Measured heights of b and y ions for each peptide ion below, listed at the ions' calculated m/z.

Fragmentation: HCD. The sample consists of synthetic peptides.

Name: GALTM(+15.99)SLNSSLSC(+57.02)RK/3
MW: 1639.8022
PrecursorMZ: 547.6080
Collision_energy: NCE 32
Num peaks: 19
129.066 27 b2
147.113 33 y1
242.150 25 b3
343.198 9 b4
419.216 9 y7(2+)
463.245 6 y3
476.237 27 y8(2+)
532.779 21 y9(2+)
550.277 43 y4
576.296 84 y10(2+)
649.813 94 y11(2+)
663.361 35 y5
700.337 100 y12(2+)
750.393 30 y6
756.879 27 y13(2+)
837.425 37 y7
951.468 56 y8
1064.552 17 y9
1151.584 34 y10

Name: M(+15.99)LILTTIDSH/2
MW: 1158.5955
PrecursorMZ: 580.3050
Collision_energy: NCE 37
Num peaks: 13
156.077 96 y1
243.109 76 y2
261.127 88 b2
358.136 63 y3
374.211 100 b3
471.220 28 y4
487.295 1 b4
572.267 30 y5
673.315 43 y6
786.399 46 y7
899.483 19 y8
1004.533 2 b9
1012.567 2 y9

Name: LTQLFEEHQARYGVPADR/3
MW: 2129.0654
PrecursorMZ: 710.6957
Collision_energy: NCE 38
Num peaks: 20
175.119 100 y1
215.139 11 b2
290.146 5 y2
343.198 8 b3
361.183 4 y3
458.236 27 y4
502.767 8 y9(2+)
557.304 5 y5
566.797 11 y10(2+)
614.326 10 y6
635.326 22 y11(2+)
699.847 25 y12(2+)
764.369 21 y13(2+)
777.389 10 y7
837.903 44 y14(2+)
861.435 5 b7
885.452 4 b15(2+)
894.445 22 y15(2+)
958.474 10 y16(2+)
1008.998 4 y17(2+)

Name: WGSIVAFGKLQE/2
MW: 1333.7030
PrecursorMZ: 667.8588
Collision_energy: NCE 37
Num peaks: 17
148.060 8 y1
244.108 60 b2
276.119 15 y2
331.140 100 b3
389.203 9 y3
444.224 13 b4
530.303 1 b10(2+)
543.293 4 b5
574.320 44 y5
614.330 3 b6
721.388 25 y6
792.425 24 y7
891.493 14 y8
1004.578 2 y9
1059.599 1 b10
1091.609 2 y10
1148.631 3 y11

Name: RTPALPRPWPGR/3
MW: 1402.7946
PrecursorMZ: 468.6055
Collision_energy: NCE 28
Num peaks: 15
175.119 46 y1
258.156 5 b2
306.666 13 y5(2+)
329.193 22 y3
396.746 87 b7(2+)
426.246 42 b4
433.243 11 y7(2+)
515.273 6 y4
525.304 8 y9(2+)
538.312 55 b9(2+)
539.330 61 b5
573.830 80 y10(2+)
612.325 100 y5
615.349 81 b11(2+)
624.354 88 y11(2+)